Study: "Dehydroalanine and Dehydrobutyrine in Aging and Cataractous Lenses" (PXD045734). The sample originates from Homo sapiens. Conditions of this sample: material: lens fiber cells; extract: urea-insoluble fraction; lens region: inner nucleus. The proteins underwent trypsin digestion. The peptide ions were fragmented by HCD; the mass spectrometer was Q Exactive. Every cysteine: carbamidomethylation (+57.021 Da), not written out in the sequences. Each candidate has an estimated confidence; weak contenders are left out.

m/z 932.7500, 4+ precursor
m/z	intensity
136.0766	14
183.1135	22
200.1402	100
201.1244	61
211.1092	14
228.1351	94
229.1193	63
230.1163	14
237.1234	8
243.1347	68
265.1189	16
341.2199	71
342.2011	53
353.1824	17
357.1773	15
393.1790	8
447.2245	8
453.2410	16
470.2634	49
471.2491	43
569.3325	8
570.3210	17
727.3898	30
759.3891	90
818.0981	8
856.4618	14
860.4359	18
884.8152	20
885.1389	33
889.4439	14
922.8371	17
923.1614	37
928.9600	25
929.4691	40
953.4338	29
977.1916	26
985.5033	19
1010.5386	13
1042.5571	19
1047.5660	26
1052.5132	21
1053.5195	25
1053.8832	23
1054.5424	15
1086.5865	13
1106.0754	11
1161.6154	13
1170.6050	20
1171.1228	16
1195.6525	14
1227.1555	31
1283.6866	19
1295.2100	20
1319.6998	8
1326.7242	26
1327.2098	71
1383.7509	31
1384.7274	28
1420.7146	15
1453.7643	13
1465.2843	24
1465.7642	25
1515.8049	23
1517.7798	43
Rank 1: NLLEVQTYISILQ[+0.9840]QIIHTTPPASIVTSGM[+15.9949]REEK as its M+1 isotope, probability 0.90
Mods: deamidation on Q13 and oxidation on M29; Elemental formula: C164H272N42O54S; Monoisotopic mass: 3725.9550 Da; Share of listed intensity explained: 77%; Observed mass: 3726.971 Da (M+1 peak); Residues whose order the peaks leave open: N1-L2, Q14-I15, P21-I24, T26-K33
Fragment ions: a2 at 200.14; b2 at 228.14; y14^2 at 759.39; b3 at 341.22; y24^2 at 1327.21; int. LE at 243.13; int. EV at 229.12; int. IS at 201.12; b4 at 470.26; y14 at 1517.78; y17^2 M+1 at 929.47; y24^3 at 885.14; y22^2 at 1227.16; y25^2 at 1383.75; y14-CH4SO^2 at 727.39; y8 at 953.43; y26^3 at 977.19; y9 M+1 at 1053.52; y17^2 at 928.96; y26^2 at 1465.28; y27^2 at 1515.80; int. IS-H2O at 183.11; y9 at 1052.51; y24-CH4SO^2 at 1295.21; y21^2 at 1170.61; y18^2 at 985.50; y23^2 at 1283.69; y16^2 at 860.44; y25^3 at 922.84; int. PPAS at 353.18; int. TY at 265.12; b4-NH3 at 453.24; int. EVQ at 357.18; y13 at 1420.71; int. QT at 230.12; immonium Y at 136.08; y8-CH4SO at 889.44; b2-NH3 at 211.11; y29^3 at 1086.59; y14-CH4SO at 1453.76; b10 at 1161.62; y20^2 at 1106.08; b5 at 569.33; int. TY-CO at 237.12; int. QTY at 393.18